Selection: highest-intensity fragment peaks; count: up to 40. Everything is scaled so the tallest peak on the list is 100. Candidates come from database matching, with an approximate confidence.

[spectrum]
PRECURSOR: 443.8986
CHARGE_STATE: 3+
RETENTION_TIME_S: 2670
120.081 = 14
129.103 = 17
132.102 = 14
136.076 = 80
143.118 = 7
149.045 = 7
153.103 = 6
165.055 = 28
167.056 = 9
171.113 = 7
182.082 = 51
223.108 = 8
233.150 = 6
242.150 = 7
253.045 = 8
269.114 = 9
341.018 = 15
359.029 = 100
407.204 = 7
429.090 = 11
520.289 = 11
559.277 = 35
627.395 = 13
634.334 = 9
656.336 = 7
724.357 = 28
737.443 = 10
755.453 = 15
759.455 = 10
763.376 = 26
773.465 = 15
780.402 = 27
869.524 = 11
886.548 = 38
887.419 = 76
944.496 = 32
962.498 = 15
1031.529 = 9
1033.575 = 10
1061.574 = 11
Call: SRYLNEKAVSY
Estimated probability: 0.99
Mods: none
Elemental formula: C59H92N16O19
Theoretical neutral mass: 1328.6725 Da
Mass error: +1.1 ppm
Source protein: Phosphatidylinositol-binding clathrin assembly protein (PICALM, Q13492)
Location: 128-138
Species: Homo sapiens
Annotation:
  136.076 immonium Y
  182.082 y1
  269.114 y2
  407.204 b3
  520.289 b4
  634.334 b5
  763.376 b6
  944.496 b8-H2O
  962.498 b8
  1033.575 a9
  1061.574 b9

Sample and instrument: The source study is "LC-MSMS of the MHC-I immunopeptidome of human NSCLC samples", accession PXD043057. Source organism: Homo sapiens. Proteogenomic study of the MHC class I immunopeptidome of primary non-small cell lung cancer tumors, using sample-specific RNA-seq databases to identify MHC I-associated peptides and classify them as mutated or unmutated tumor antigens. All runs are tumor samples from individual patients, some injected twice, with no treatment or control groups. Conditions of this sample: material: lung tumor tissue; clinical group: non-small cell lung carcinoma; extract: MHC class I immunoprecipitation (W6/32), eluted peptides. Digestion: none; peptides measured without protease treatment. Mass spectrometer: orbitrap.